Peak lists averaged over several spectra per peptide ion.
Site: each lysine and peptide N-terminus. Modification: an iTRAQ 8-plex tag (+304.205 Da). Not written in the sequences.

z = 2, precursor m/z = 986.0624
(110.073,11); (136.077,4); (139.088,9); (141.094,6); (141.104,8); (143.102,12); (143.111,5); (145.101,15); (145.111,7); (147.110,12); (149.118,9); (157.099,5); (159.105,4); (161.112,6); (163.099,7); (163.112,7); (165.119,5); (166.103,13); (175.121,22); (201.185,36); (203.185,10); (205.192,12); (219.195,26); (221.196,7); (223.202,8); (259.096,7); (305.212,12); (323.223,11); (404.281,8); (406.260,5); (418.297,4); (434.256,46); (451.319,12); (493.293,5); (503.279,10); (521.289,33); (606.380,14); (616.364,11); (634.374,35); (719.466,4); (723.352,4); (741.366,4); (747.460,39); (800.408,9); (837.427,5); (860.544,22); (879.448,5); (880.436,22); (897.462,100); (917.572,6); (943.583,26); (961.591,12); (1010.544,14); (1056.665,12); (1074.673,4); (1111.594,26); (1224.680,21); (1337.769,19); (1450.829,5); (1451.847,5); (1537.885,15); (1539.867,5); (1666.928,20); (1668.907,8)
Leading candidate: ESILLTIPPGSQAGQR
Conf.: high
Alternatives: none
Modified residues: only the fixed ones
Share of listed intensity explained: 62%
Bonds covered: 9 of 15
Source protein: Curved DNA-binding protein (cbpA, P36659)
Organism: Escherichia coli
Residues the ladder does not order: P9-Q15
Labelled peaks: y1+ (175.121); cleaved tag (305.212); a1+ (406.260); b1+ (434.256); a2+ (493.293); b2-H2O+ (503.279); b2+ (521.289); a3+ (606.380); b3-H2O+ (616.364); b3+ (634.374); a4+ (719.466); b4+ (747.460); y8+ (800.408); b5+ (860.544); y9-H2O+ (879.448); y9-NH3+ (880.436); y9+ (897.462); b6-H2O+ (943.583); b6+ (961.591); y10+ (1010.544); b7-H2O+ (1056.665); b7+ (1074.673); y11+ (1111.594); y12+ (1224.680); y13+ (1337.769); y14+ (1450.829); y14+ iso1 (1451.847); y15+ (1537.885)

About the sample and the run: The sample was prepared from Escherichia coli. Fragmentation used: HCD.